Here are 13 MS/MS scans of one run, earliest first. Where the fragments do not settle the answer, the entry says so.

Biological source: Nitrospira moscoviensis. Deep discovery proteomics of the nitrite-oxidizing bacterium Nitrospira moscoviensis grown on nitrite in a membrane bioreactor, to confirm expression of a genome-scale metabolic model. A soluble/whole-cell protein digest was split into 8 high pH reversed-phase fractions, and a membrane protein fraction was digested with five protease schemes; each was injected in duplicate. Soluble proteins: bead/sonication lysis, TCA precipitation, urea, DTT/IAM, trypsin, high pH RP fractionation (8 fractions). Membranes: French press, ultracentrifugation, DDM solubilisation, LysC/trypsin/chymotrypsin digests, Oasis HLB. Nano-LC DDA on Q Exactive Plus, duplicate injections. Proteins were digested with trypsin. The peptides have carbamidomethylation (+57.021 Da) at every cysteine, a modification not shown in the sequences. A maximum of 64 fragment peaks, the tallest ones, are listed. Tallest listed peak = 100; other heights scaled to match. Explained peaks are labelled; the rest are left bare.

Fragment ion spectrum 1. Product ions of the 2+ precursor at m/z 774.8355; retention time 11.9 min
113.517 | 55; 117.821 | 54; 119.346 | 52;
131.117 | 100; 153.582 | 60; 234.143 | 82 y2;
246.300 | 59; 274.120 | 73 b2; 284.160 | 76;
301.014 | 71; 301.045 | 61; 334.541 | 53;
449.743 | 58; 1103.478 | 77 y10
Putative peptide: LCTAGQGCHACVSK (tentative, 60%)

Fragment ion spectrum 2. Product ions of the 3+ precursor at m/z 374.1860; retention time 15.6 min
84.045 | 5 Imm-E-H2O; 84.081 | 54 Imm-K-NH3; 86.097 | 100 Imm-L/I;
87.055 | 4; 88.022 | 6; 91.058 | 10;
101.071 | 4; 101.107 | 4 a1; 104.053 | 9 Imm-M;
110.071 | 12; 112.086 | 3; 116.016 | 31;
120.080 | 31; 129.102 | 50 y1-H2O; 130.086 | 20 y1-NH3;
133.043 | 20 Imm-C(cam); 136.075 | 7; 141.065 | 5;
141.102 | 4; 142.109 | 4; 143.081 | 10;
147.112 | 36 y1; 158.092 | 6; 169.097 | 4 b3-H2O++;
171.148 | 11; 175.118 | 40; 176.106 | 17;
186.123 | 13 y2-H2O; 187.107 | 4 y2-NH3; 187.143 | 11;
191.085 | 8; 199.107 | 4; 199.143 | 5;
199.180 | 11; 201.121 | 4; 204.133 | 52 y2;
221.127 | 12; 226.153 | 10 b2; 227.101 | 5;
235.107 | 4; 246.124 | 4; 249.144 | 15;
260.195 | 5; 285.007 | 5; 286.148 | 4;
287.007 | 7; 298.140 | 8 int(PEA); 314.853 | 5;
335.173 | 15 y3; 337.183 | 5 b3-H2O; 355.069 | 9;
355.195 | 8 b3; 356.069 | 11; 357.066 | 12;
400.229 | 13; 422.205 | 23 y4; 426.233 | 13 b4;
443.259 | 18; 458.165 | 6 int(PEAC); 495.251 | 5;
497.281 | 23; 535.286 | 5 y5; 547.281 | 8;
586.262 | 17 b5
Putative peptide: KPEACLSMGK (confident, 99%)
Monoisotopic mass: 1119.5417 Da

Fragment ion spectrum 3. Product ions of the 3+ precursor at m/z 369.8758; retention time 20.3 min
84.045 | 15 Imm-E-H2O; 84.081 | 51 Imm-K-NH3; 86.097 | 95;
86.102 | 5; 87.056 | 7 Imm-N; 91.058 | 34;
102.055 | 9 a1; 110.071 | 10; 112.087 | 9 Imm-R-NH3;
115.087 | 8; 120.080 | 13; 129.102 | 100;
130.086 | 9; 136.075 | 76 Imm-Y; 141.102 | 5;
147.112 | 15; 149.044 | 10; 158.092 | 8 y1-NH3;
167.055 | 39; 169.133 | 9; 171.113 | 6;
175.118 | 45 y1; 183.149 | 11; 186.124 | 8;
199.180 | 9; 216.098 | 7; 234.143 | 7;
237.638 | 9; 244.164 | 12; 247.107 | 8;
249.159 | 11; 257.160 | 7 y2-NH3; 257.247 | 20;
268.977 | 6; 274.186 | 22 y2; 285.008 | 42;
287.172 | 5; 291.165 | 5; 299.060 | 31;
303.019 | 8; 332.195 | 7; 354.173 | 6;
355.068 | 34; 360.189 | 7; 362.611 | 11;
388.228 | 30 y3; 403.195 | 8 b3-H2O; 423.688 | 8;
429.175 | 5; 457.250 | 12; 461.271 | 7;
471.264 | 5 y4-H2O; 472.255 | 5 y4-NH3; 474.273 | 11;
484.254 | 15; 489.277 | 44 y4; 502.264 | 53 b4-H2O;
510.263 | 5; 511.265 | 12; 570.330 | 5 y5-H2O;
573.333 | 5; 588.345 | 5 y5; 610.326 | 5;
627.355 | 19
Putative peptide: EYKVVTNVR (confident, 99%)
Monoisotopic mass: 1106.6084 Da

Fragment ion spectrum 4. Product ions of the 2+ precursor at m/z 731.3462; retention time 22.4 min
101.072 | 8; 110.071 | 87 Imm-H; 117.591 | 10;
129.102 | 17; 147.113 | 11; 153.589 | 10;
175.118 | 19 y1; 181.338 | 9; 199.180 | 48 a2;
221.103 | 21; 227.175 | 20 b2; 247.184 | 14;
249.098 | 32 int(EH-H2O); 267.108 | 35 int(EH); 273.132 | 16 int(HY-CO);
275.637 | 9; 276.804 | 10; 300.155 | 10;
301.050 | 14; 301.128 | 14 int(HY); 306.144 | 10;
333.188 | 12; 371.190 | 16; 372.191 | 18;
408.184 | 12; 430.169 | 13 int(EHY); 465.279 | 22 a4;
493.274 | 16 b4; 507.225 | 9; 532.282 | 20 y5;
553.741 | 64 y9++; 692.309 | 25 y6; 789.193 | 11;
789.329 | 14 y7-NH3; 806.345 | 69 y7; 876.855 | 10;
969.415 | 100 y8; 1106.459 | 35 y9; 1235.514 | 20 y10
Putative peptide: LLEHYNCGAQTR (confident, 99%)
Monoisotopic mass: 1460.6830 Da

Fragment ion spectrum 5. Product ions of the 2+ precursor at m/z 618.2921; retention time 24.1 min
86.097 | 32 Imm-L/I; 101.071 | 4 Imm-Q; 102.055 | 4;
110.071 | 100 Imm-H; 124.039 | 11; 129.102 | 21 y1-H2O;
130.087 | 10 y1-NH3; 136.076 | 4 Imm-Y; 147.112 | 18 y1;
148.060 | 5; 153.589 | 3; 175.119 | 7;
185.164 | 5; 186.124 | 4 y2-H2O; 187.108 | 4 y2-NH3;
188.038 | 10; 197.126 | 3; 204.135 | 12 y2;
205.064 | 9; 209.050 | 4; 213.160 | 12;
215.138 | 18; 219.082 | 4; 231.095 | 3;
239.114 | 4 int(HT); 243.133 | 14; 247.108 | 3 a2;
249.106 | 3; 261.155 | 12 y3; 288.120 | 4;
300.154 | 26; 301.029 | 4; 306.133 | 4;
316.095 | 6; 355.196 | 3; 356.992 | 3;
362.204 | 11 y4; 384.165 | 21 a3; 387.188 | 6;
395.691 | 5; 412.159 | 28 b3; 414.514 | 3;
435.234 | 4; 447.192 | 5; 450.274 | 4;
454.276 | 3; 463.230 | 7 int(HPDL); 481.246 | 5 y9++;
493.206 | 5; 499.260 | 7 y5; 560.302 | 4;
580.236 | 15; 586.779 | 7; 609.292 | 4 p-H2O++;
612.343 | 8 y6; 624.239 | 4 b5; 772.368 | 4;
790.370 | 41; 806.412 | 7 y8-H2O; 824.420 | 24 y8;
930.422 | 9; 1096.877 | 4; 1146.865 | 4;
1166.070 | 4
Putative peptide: (-17.03)-QYHPDLHTGGK (confident, 99%)
Monoisotopic mass: 1234.5731 Da
Probably co-isolated: LEGM(+15.99)PLSCEGK [z=2] - 243.13 is b2, 300.15 is b3, 447.19 is b4, 493.21 is y4, 580.24 is y5, 790.37 is y7

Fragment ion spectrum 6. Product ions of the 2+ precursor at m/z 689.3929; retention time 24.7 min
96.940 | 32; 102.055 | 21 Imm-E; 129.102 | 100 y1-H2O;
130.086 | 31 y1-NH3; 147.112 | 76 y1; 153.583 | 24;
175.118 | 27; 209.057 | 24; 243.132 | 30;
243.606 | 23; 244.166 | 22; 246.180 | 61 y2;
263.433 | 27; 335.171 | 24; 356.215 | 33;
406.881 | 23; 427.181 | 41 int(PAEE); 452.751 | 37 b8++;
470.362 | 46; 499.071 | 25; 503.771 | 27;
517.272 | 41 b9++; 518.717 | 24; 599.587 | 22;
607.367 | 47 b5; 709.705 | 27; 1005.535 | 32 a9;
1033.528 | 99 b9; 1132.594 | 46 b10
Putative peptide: RHVLTPAEEVVK (fairly confident, 90%)
Monoisotopic mass: 1376.7776 Da

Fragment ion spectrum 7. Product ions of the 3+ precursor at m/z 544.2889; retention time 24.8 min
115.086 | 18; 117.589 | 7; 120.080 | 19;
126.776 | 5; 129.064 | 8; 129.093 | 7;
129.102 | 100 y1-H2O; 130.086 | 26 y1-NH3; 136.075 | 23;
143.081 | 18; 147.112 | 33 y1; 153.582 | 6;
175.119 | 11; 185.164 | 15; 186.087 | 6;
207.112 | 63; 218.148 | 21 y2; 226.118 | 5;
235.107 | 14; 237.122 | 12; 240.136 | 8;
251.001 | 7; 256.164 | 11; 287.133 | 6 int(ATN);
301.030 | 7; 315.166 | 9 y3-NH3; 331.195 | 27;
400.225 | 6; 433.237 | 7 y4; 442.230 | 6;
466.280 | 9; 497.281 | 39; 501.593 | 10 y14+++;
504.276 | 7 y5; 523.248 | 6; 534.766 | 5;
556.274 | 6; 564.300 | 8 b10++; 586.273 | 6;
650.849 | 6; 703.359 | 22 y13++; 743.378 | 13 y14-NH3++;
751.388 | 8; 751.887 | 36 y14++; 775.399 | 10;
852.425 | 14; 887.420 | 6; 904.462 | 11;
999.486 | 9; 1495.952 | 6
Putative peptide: KPGMSRDELLATNAK (fairly confident, 90%)
Monoisotopic mass: 1629.8508 Da

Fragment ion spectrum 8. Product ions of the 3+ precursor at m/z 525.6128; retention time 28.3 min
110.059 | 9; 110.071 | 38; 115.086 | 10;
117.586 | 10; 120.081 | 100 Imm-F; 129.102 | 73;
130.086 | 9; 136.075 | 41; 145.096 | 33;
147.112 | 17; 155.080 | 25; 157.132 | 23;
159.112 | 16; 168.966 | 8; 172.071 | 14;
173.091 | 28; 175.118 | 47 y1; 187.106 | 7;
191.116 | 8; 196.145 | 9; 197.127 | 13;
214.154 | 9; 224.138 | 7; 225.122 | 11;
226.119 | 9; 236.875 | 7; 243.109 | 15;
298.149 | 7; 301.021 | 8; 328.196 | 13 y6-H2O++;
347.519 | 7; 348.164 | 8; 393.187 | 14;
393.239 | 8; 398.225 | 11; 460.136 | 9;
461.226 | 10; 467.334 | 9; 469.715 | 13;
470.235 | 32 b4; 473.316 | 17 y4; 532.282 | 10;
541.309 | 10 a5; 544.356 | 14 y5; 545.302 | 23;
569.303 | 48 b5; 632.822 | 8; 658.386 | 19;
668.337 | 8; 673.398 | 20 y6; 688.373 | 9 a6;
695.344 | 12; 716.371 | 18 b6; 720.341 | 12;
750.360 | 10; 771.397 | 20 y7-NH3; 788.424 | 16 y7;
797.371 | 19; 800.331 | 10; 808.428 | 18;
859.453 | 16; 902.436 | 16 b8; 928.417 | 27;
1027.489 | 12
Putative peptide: RSPEVFADEAAVKR (confident, 99%)
Monoisotopic mass: 1573.8213 Da

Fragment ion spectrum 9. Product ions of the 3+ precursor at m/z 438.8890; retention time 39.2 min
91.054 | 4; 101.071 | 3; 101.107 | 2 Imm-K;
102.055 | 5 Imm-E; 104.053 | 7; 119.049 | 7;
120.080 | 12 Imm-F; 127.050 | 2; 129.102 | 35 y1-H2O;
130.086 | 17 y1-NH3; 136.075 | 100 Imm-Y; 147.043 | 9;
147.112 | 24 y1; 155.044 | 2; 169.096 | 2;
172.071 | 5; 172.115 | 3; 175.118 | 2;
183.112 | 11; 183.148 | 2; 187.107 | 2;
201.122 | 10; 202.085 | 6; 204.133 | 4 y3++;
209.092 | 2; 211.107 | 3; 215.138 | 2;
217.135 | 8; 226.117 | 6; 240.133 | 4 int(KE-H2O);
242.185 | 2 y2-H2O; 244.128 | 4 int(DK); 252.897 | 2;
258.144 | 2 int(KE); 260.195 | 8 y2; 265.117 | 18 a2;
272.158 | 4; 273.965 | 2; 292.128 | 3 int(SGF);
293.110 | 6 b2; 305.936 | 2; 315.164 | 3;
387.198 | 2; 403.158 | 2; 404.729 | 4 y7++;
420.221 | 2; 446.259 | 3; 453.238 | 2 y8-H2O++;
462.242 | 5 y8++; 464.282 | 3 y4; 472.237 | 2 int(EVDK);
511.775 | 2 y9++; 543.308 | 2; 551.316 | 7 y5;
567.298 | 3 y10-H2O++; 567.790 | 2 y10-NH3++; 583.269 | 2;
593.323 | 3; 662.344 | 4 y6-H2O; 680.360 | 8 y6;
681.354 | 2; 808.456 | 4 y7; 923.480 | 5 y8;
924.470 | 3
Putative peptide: YEVDKESGFLK (confident, 99%)
Monoisotopic mass: 1313.6503 Da

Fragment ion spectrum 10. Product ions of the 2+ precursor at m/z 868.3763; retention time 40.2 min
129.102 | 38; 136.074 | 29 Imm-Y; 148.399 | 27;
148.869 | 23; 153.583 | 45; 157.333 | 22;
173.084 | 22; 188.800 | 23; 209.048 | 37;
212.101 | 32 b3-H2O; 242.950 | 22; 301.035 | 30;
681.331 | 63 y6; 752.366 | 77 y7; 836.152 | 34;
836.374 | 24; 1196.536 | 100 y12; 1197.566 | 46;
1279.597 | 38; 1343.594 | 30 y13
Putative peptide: ATGYM(+15.99)GGGCLAGTNYAR (fairly confident, 90%)
Monoisotopic mass: 1734.7454 Da

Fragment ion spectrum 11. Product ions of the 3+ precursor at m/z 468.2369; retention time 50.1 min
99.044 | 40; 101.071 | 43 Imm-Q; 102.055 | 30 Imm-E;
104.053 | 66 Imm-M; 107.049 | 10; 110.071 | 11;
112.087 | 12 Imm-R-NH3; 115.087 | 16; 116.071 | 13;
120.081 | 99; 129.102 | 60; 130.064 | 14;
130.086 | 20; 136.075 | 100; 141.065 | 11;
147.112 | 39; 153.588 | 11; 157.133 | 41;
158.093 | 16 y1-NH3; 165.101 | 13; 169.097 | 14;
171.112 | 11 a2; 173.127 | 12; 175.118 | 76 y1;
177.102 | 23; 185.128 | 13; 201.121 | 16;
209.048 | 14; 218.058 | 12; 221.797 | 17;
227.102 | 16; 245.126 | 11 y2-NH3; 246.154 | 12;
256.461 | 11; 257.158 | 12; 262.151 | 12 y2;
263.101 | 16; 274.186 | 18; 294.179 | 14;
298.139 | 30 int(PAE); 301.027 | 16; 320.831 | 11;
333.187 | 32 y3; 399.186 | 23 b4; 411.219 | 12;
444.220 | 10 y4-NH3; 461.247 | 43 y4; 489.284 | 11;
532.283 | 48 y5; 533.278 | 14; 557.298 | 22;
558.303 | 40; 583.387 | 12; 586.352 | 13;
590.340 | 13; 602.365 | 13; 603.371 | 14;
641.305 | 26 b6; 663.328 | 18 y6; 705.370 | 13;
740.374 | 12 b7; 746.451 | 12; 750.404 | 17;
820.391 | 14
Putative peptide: TPAEIEVMAQASR (confident, 99%)
Monoisotopic mass: 1401.6922 Da

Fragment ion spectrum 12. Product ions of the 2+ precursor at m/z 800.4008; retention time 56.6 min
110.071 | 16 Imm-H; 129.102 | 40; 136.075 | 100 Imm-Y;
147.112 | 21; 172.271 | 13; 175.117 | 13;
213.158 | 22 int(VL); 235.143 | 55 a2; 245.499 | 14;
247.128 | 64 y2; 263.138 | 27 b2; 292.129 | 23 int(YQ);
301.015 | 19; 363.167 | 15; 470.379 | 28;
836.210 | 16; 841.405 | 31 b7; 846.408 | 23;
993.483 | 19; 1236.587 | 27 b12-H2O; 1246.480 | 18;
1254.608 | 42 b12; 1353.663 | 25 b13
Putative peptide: VYQALEHPSASAVLD (fairly confident, 90%)
Monoisotopic mass: 1598.7940 Da

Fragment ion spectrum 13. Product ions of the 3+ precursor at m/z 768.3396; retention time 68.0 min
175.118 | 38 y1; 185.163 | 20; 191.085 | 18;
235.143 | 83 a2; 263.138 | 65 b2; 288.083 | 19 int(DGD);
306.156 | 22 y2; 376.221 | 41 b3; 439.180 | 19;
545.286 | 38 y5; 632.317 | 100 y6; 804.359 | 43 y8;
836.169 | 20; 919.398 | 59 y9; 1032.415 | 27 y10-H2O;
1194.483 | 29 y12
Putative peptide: YVLVDGQGNYGSMDGDSPAAMR (fairly confident, 90%)
Monoisotopic mass: 2301.9994 Da